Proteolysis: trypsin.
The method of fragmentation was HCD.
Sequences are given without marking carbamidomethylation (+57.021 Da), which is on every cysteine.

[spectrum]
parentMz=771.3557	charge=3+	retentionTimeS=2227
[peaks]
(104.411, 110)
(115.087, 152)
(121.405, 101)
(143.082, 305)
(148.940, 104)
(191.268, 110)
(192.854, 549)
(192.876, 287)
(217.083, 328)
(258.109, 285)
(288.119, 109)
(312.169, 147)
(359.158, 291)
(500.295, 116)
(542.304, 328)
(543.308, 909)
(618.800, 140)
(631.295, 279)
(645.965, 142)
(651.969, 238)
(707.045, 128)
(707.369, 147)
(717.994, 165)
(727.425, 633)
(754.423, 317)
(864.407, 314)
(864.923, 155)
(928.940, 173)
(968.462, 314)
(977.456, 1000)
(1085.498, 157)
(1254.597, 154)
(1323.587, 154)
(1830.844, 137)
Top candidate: AADTPETSDAVHTEQKPEEEK, fairly high
PTMs: none
Molecular formula: C95H150N26O41
Precursor mass error: +0.0 ppm
Share of listed intensity explained: 35%
Cleavages seen: 6 of 20
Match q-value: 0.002
Neutral mass: 2311.045 Da
Order taken from the database: P5-E6, T7-V11, H12-K16, P17-K21
Ions assigned:
  977.456 y17^2
  864.407 y15^2
  143.082 b2
  359.158 b4
  258.109 b3
  631.295 y5
  1085.498 y19^2
  1254.597 y10
  115.087 a2
  618.800 y10-H2O^2
  288.119 internal ADT